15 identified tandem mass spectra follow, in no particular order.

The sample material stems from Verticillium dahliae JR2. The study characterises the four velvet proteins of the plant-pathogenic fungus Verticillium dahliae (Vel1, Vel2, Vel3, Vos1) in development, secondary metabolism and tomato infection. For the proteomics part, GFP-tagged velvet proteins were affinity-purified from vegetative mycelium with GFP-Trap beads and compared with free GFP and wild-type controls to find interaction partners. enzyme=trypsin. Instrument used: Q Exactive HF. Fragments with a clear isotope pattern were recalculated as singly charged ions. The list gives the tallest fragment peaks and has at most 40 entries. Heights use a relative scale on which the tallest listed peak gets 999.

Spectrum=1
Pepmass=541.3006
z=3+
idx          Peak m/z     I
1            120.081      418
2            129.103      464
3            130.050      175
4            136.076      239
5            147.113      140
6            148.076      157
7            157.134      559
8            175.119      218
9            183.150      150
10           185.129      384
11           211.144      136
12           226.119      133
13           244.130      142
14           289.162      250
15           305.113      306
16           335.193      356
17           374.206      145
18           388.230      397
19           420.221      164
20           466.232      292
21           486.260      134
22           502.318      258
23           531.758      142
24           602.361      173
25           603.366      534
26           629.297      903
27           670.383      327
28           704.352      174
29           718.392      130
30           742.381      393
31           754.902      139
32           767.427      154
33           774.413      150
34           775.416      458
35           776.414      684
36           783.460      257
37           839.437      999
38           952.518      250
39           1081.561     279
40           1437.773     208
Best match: LALDKELPLYMSTK (99%)
Molecular formula: C74H124N16O22S
Theoretical neutral mass: 1620.8797 Da
Precursor mass error: +0.2 ppm
Protein match: Isocitrate dehydrogenase [NADP] (BJF96_g7104, A0A2J8E5U6)
Order not shown by the fragments: L3-K5, S12-T13
Annotated peaks: y1 = 147.113 | y3 = 335.193 | y4 = 466.232 | y5 = 629.297 | y6 = 742.381 | y7 = 839.437 | y7^2+ = 420.221 | y8 = 952.518 | y9 = 1081.561 | y12 = 1437.773 | y13^2+ = 754.902 | b2 = 185.129 | b6 = 670.383 | b7 = 783.460 | y1-H2O = 129.103 | a2 = 157.134 | int LP-CO = 183.150 | int LP = 211.144 | int DK = 244.130 | int PLY = 374.206 | int LDKE = 486.260 | imm(Y) = 136.076

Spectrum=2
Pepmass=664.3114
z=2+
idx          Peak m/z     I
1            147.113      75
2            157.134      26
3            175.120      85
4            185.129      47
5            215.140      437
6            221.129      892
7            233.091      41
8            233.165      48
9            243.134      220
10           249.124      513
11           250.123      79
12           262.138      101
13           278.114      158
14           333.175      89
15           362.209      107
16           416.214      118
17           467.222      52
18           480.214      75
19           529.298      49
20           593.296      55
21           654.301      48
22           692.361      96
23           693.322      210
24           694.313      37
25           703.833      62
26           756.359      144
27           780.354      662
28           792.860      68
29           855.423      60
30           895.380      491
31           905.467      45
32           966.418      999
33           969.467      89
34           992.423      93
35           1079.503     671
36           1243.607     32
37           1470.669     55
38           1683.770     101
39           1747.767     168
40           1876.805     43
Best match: TFIADSPEYER (99%)
Molecular formula: C59H86N14O21
Theoretical neutral mass: 1326.6092 Da
Precursor mass error: -0.7 ppm
Protein match: 60S acidic ribosomal protein P0 (BJF96_g2166, A0A2J8DVM1)
Order not shown by the fragments: T1-F2, P7-E8, Y9-E10
Annotated peaks: y1 = 175.120 | y3 = 467.222 | y5 = 693.322 | y6 = 780.354 | y7 = 895.380 | y8 = 966.418 | y9 = 1079.503 | b2 = 249.124 | b3 = 362.209 | a2 = 221.129 | int IA-CO = 157.134 | int IA = 185.129

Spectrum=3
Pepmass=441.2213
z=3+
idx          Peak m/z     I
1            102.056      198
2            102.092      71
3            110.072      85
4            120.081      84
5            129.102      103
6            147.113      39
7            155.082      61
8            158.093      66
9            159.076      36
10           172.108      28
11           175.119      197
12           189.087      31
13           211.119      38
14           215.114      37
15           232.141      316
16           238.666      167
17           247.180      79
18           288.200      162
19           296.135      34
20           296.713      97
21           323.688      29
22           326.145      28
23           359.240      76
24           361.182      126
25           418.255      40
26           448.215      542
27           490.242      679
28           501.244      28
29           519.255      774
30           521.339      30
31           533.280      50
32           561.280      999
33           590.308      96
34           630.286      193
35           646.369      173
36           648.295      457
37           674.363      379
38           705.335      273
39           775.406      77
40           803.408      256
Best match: ARFDALEASEGR (99%)
Molecular formula: C55H88N18O20
Theoretical neutral mass: 1320.6422 Da
Precursor mass error: -0.1 ppm
Protein match: Cytochrome b-c1 complex subunit 2, mitochondrial (BJF96_g4910, A0A2J8D2Q4)
Order not shown by the fragments: A1-D4
Annotated peaks: y1 = 175.119 | y2 = 232.141 | y3 = 361.182 | y4 = 448.215 | y5 = 519.255 | y6 = 648.295 | b4 = 490.242 | b5 = 561.280 | b6 = 674.363 | b7 = 803.408 | y1-NH3 = 158.093 | y2-NH3 = 215.114 | y5-H2O = 501.244 | y6-H2O = 630.286 | b2-NH3 = 211.119 | a5 = 533.280 | a6 = 646.369 | a7 = 775.406 | int AS = 159.076 | imm(E) = 102.056 | imm(F) = 120.081

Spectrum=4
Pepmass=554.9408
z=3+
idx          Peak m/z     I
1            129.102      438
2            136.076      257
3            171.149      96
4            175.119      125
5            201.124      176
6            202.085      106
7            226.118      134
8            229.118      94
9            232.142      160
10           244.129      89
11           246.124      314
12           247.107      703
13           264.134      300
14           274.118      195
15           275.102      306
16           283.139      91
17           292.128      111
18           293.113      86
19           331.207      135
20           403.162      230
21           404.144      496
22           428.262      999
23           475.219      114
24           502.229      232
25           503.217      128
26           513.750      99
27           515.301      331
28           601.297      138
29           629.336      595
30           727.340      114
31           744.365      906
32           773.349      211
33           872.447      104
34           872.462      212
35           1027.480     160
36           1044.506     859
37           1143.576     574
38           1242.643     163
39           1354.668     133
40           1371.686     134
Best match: QYEVVGDKDNSPVGR (99%)
Molecular formula: C70H111N21O26
Theoretical neutral mass: 1661.8009 Da
Precursor mass error: -0.2 ppm
Order not shown by the fragments: Q1-Y2, G6-D7, N10-S11
Annotated peaks: y1 = 175.119 | y2 = 232.142 | y3 = 331.207 | y4 = 428.262 | y6 = 629.336 | y7 = 744.365 | y8 = 872.462 | y10 = 1044.506 | y11 = 1143.576 | y12 = 1242.643 | y13 = 1371.686 | b2 = 292.128 | y7-NH3 = 727.340 | y10-NH3 = 1027.480 | y10-H2O^2+ = 513.750 | y13-NH3 = 1354.668 | b2-H2O = 274.118 | b2-NH3 = 275.102 | b3-H2O = 403.162 | b3-NH3 = 404.144 | b4-H2O = 502.229 | b4-NH3 = 503.217 | b5-H2O = 601.297 | b7-H2O = 773.349 | a2 = 264.134 | int EV-CO = 201.124 | int EV = 229.118 | int DK = 244.129 | int YE = 293.113 | imm(Y) = 136.076

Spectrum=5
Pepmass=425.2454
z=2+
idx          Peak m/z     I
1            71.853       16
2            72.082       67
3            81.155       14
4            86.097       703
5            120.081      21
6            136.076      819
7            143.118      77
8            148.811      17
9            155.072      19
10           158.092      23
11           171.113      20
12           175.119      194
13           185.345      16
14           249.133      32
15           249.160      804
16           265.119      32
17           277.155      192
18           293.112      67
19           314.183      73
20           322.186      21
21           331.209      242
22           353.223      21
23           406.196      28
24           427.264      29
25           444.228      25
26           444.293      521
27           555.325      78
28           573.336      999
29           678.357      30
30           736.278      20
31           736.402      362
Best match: LYEIGVR (99%)
Molecular formula: C39H64N10O11
Theoretical neutral mass: 848.4756 Da
Precursor mass error: +0.8 ppm
Protein match: Pyruvate decarboxylase (BJF96_g10023, A0A2J8D0J1)
Order not shown by the fragments: G5-V6
Annotated peaks: y1 = 175.119 | y3 = 331.209 | y4 = 444.293 | y5 = 573.336 | y6 = 736.402 | b2 = 277.155 | b3 = 406.196 | y1-NH3 = 158.092 | y3-NH3 = 314.183 | y4-NH3 = 427.264 | y5-H2O = 555.325 | a2 = 249.160 | int IG-CO = 143.118 | int IG = 171.113 | int YE-CO = 265.119 | int YE = 293.112 | imm(V) = 72.082 | imm(L/I) = 86.097 | imm(Y) = 136.076

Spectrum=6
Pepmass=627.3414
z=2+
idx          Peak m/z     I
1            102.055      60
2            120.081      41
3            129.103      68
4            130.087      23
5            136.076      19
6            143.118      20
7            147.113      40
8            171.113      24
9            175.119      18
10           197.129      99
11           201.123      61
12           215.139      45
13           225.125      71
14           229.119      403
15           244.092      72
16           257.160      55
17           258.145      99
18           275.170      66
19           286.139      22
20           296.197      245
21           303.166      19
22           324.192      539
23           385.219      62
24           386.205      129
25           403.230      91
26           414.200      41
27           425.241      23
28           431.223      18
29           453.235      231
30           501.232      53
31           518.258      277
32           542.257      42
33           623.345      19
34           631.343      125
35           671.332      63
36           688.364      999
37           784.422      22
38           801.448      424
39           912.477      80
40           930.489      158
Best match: [Gln->pyro-Glu]-QLVELGLDQQK (99%)
Molecular formula: C55H92N14O19
Theoretical neutral mass: 1252.6663 Da
Precursor mass error: +1.5 ppm
Protein match: 2-methylcitrate dehydratase (BJF96_g2547, A0A444RX95)
Order not shown by the fragments: Q1-L2
Annotated peaks: y1 = 147.113 | y2 = 275.170 | y3 = 403.230 | y4 = 518.258 | y5 = 631.343 | y6 = 688.364 | y7 = 801.448 | y8 = 930.489 | b2 = 225.125 | b3 = 324.192 | b4 = 453.235 | b6 = 623.345 | y1-H2O = 129.103 | y1-NH3 = 130.087 | y2-H2O = 257.160 | y2-NH3 = 258.145 | y3-H2O = 385.219 | y3-NH3 = 386.205 | y4-NH3 = 501.232 | y6-NH3 = 671.332 | y7-NH3 = 784.422 | y8-H2O = 912.477 | a2 = 197.129 | a3 = 296.197 | a4 = 425.241 | int LG-CO = 143.118 | int LG = 171.113 | int VE-CO = 201.123 | int VE = 229.119 | int DQ = 244.092 | int GLD = 286.139 | int GLDQ = 414.200 | imm(E) = 102.055

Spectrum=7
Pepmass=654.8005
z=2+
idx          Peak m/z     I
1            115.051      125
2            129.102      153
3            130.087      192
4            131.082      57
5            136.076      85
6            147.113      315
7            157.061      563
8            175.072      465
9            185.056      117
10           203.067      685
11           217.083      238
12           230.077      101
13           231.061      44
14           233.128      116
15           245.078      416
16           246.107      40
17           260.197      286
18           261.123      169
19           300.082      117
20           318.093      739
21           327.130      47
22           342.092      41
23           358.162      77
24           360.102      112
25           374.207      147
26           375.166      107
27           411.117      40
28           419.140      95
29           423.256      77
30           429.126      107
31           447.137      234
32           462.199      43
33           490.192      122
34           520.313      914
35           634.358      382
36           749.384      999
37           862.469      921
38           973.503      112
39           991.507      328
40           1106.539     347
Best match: SDDELDNPYLK (99%)
Molecular formula: C56H85N13O23
Theoretical neutral mass: 1307.5881 Da
Precursor mass error: -1.3 ppm
Protein match: DUF6699 domain-containing protein (BJF96_g31, A0A2J8EHD7)
Order not shown by the fragments: S1-D2
Annotated peaks: y1 = 147.113 | y2 = 260.197 | y3 = 423.256 | y4 = 520.313 | y5 = 634.358 | y6 = 749.384 | y7 = 862.469 | y8 = 991.507 | y9 = 1106.539 | b2 = 203.067 | b3 = 318.093 | b4 = 447.137 | y1-H2O = 129.102 | y1-NH3 = 130.087 | y8-H2O = 973.503 | b2-H2O = 185.056 | b3-H2O = 300.082 | b4-H2O = 429.126 | a2 = 175.072 | a4 = 419.140 | int DE-CO = 217.083 | int DN = 230.077 | int DD = 231.061 | int PY-CO = 233.128 | int DE = 245.078 | int PY = 261.123 | int DNP = 327.130 | int DDE-H2O = 342.092 | int DEL = 358.162 | int DDE = 360.102 | int PYL = 374.207 | int NPY = 375.166 | int DNPY = 490.192 | imm(Y) = 136.076

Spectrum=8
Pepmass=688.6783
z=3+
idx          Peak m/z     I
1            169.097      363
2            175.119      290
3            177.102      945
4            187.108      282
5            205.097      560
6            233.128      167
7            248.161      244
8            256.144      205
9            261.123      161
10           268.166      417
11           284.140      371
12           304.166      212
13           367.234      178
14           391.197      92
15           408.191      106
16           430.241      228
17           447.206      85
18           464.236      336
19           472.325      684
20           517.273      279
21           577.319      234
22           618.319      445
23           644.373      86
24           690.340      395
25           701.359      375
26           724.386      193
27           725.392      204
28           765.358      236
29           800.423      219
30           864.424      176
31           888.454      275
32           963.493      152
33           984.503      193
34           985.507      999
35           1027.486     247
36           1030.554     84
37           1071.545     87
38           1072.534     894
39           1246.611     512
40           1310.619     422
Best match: AGASTPAVVPWYVM[Oxidation]TSGPTR (90%)
Molecular formula: C92H142N24O28S
Theoretical neutral mass: 2063.0146 Da
Precursor mass error: -0.7 ppm
Protein match: UDP-N-acetylglucosamine diphosphorylase (BJF96_g807, A0A2J8F5S4)
Order not shown by the fragments: A1-V9, P10-W11, G17-T19
Annotated peaks: y1 = 175.119 | y4 = 430.241 | y5 = 517.273 | y6 = 618.319 | y7 = 765.358 | y8 = 864.424 | y9 = 1027.486 | y11 = 1310.619 | y7-CH4SO = 701.359 | y8-CH4SO = 800.423 | y9-CH4SO = 963.493

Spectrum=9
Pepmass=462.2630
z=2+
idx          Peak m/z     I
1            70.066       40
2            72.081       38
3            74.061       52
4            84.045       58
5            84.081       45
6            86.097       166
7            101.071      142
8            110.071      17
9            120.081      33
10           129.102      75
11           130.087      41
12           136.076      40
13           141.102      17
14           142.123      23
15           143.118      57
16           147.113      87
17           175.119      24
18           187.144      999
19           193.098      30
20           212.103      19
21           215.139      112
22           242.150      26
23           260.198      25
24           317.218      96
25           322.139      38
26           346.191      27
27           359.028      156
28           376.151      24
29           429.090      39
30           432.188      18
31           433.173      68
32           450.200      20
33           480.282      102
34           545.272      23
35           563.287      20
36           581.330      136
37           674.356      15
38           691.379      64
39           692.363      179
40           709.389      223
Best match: TLQTYGLK (99%)
Molecular formula: C42H70N10O13
Theoretical neutral mass: 922.5124 Da
Precursor mass error: -1.0 ppm
Order not shown by the fragments: T1-L2
Annotated peaks: y1 = 147.113 | y2 = 260.198 | y3 = 317.218 | y4 = 480.282 | y5 = 581.330 | y6 = 709.389 | b2 = 215.139 | y1-H2O = 129.102 | y1-NH3 = 130.087 | y6-H2O = 691.379 | y6-NH3 = 692.363 | y6-H2O^2+ = 346.191 | a1 = 74.061 | a2 = 187.144 | int LQ = 242.150 | int TYG = 322.139 | int QTYG = 450.200 | imm(Q-NH3) = 84.045 | imm(K-NH3) = 84.081 | imm(L/I) = 86.097 | imm(Q) = 101.071 | imm(Y) = 136.076

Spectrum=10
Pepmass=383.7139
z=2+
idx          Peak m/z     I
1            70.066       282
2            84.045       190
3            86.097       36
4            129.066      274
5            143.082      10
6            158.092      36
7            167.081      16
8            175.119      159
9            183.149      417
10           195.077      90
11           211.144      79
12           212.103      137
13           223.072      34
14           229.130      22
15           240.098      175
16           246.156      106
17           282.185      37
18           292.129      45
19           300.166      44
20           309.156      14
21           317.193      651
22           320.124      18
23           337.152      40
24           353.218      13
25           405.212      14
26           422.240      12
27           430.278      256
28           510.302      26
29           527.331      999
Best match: [Gln->pyro-Glu]-QQPIAAR (99%)
Molecular formula: C33H55N11O10
Theoretical neutral mass: 765.4133 Da
Precursor mass error: -0.1 ppm
Order not shown by the fragments: Q1-Q2
Annotated peaks: y1 = 175.119 | y2 = 246.156 | y3 = 317.193 | y4 = 430.278 | y5 = 527.331 | b2 = 240.098 | b3 = 337.152 | y1-NH3 = 158.092 | y2-NH3 = 229.130 | y3-NH3 = 300.166 | y5-NH3 = 510.302 | b2-NH3 = 223.072 | b3-NH3 = 320.124 | a1 = 84.045 | a2 = 212.103 | a3 = 309.156 | int AA = 143.082 | int PI-CO = 183.149 | int PI = 211.144 | int PIAA = 353.218 | imm(P) = 70.066 | imm(L/I) = 86.097

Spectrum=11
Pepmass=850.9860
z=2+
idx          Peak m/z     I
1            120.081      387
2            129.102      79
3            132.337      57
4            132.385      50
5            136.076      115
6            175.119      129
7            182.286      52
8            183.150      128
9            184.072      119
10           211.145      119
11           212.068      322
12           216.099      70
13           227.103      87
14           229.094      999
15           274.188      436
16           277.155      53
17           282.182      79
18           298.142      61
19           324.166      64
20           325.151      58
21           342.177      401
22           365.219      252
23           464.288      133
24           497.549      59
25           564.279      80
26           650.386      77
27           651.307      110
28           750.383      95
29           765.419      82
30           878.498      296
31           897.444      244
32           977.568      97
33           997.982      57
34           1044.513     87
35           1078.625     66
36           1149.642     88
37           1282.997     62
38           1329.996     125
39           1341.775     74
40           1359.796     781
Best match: NNLPLATVLDSVVFAK (99%)
Molecular formula: C78H129N19O23
Theoretical neutral mass: 1699.9509 Da
Precursor mass error: +3.9 ppm
Order not shown by the fragments: P4-L5, S11-V12, F14-K16
Annotated peaks: y3 = 365.219 | y4 = 464.288 | y6 = 650.386 | y7 = 765.419 | y8 = 878.498 | y9 = 977.568 | y10 = 1078.625 | y11 = 1149.642 | y13 = 1359.796 | b2 = 229.094 | b3 = 342.177 | y1-H2O = 129.102 | y13-H2O = 1341.775 | b2-NH3 = 212.068 | b3-H2O = 324.166 | b3-NH3 = 325.151 | int LP-CO = 183.150 | int LP = 211.145 | int PLA = 282.182 | imm(F) = 120.081

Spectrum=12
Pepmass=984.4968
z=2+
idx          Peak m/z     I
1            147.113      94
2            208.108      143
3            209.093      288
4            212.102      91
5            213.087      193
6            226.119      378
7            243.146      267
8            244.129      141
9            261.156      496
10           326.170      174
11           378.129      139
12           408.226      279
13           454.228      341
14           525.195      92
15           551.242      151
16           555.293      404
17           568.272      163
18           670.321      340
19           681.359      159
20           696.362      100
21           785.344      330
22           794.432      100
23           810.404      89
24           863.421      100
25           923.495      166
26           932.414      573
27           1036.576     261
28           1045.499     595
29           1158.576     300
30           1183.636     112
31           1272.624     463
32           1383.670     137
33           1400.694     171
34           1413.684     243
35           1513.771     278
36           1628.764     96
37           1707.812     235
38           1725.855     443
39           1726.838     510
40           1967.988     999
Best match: KNPDLQNLLFDDFFNK (99%)
Molecular formula: C91H134N22O27
Theoretical neutral mass: 1966.9789 Da
Precursor mass error: +0.1 ppm
Order not shown by the fragments: K1-N2
Annotated peaks: y1 = 147.113 | y2 = 261.156 | y3 = 408.226 | y4 = 555.293 | y5 = 670.321 | y6 = 785.344 | y7 = 932.414 | y8 = 1045.499 | y9 = 1158.576 | y10 = 1272.624 | y11 = 1400.694 | y12 = 1513.771 | y13 = 1628.764 | y14 = 1725.855 | y14^2+ = 863.421 | b2 = 243.146 | b6 = 696.362 | b7 = 810.404 | b8 = 923.495 | b9 = 1036.576 | b10 = 1183.636 | b12 = 1413.684 | b14 = 1707.812 | y2-NH3 = 244.129 | y11-NH3 = 1383.670 | b2-NH3 = 226.119 | parent = 1967.988 | int NP = 212.102 | int PD = 213.087 | int PDL = 326.170 | int FDD = 378.129 | int PDLQ = 454.228 | int FDDF = 525.195 | int PDLQN = 568.272 | int PDLQNL = 681.359

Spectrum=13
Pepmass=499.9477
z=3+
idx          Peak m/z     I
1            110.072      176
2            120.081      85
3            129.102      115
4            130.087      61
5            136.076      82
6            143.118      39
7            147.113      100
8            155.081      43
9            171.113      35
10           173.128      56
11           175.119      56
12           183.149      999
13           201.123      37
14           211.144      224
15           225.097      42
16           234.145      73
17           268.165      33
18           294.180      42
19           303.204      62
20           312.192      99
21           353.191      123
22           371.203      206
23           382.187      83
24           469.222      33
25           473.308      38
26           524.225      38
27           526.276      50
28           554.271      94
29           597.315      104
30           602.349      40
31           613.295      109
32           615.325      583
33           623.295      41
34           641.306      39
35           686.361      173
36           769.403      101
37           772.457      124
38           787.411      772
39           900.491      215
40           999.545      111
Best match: TPATQNIGLEAVGVK (90%)
Molecular formula: C65H112N18O22
Theoretical neutral mass: 1496.8199 Da
Precursor mass error: +0.9 ppm
Order not shown by the fragments: T1-N6, G8-L9, A11-V12, G13-V14
Annotated peaks: y1 = 147.113 | y3 = 303.204 | y5 = 473.308 | y6 = 602.349 | y8 = 772.457 | b6 = 613.295 | y1-H2O = 129.102 | y1-NH3 = 130.087 | a2 = 171.113

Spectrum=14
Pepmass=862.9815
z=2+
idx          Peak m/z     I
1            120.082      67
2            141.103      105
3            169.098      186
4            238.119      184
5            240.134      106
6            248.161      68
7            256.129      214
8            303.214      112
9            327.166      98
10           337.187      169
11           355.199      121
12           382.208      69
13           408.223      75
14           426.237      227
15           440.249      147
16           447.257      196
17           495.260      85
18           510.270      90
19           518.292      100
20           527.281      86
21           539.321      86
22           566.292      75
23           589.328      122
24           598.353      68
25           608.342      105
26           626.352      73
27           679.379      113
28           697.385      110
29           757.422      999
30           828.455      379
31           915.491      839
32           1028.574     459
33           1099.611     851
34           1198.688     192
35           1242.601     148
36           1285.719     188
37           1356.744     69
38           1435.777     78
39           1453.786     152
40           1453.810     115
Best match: TGLPASVALSAPAAAAQTK (99%)
Molecular formula: C75H129N21O25
Theoretical neutral mass: 1723.9468 Da
Precursor mass error: +0.9 ppm
Order not shown by the fragments: T1-L3, P12-A13, A16-Q17, T18-K19
Annotated peaks: y2 = 248.161 | y4 = 447.257 | y5 = 518.292 | y6 = 589.328 | y8 = 757.422 | y9 = 828.455 | y10 = 915.491 | y11 = 1028.574 | y12 = 1099.611 | y13 = 1198.688 | y14 = 1285.719 | y15 = 1356.744 | y16 = 1453.810 | b5 = 440.249 | b6 = 527.281 | b7 = 626.352 | b8 = 697.385 | y16-H2O = 1435.777 | b7-H2O = 608.342 | b8-H2O = 679.379 | a7 = 598.353 | int PA-CO = 141.103 | int PA = 169.098 | int PAS-H2O = 238.119 | int APA = 240.134 | int PAS = 256.129 | int SAPA = 327.166 | int PASV = 355.199 | int PAAAA = 382.208 | int PASVA = 426.237 | int PAAAAQ = 510.270 | int PASVAL = 539.321

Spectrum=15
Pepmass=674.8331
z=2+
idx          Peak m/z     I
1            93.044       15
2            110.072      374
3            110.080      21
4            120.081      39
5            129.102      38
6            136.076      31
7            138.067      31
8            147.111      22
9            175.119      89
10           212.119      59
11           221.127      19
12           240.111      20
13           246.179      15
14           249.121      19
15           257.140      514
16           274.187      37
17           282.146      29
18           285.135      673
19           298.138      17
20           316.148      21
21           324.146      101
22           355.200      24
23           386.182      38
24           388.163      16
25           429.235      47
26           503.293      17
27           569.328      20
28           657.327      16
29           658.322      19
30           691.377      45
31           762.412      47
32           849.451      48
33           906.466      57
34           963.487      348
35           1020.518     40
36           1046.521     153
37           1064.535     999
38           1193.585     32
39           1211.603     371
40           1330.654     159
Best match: HFTGGSASTASGLR (99%)
Molecular formula: C56H89N19O20
Theoretical neutral mass: 1347.6531 Da
Precursor mass error: -1.1 ppm
Order not shown by the fragments: S8-T9, A10-L13
Annotated peaks: y1 = 175.119 | y5 = 503.293 | y7 = 691.377 | y8 = 762.412 | y9 = 849.451 | y10 = 906.466 | y11 = 963.487 | y12 = 1064.535 | y13 = 1211.603 | b2 = 285.135 | b3 = 386.182 | y12-H2O = 1046.521 | y13-H2O = 1193.585 | a2 = 257.140 | imm(H) = 110.072 | imm(F) = 120.081